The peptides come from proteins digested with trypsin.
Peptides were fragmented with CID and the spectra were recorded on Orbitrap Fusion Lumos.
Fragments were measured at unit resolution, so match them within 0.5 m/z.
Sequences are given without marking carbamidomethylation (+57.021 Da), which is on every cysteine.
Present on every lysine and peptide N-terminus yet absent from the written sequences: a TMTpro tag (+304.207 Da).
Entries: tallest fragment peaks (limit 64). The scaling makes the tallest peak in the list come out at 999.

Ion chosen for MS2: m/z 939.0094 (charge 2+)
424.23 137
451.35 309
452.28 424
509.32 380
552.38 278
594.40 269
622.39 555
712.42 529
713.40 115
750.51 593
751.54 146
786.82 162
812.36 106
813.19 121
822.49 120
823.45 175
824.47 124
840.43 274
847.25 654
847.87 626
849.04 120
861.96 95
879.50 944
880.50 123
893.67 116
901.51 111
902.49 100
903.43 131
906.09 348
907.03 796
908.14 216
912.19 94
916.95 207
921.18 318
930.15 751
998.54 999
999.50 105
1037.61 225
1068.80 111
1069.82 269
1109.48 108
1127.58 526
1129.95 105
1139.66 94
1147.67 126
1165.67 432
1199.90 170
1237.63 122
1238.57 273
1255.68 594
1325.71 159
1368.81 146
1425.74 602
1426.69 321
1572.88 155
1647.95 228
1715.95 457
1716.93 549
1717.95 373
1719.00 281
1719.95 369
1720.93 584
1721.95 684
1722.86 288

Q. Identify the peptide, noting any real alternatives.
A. FGIQEGTQCTK
Confidence: near certain, 99%
Other candidates: -

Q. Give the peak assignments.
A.
a1 424.23
y1 451.35
b1 452.28
b2 509.32
y2 552.38
a3 594.40
b3 622.39
y3 712.42
b4 750.51
b4 iso1 751.54
y4-H2O 822.49
y4-NH3 823.45
y4 840.43
b5 879.50
b5 iso1 880.50
precursor-H2O(2+) 930.15
y6 998.54
y6 iso1 999.50
b7 1037.61
y7-H2O 1109.48
y7 1127.58
b8-H2O 1147.67
b8 1165.67
y8-H2O 1237.63
y8-NH3 1238.57
y8 1255.68
b9 1325.71
y9 1368.81
y10 1425.74

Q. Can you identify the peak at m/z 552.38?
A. m/z 552.38 is labelled y2, which refers to the last 2 residues (TK), charge 1+.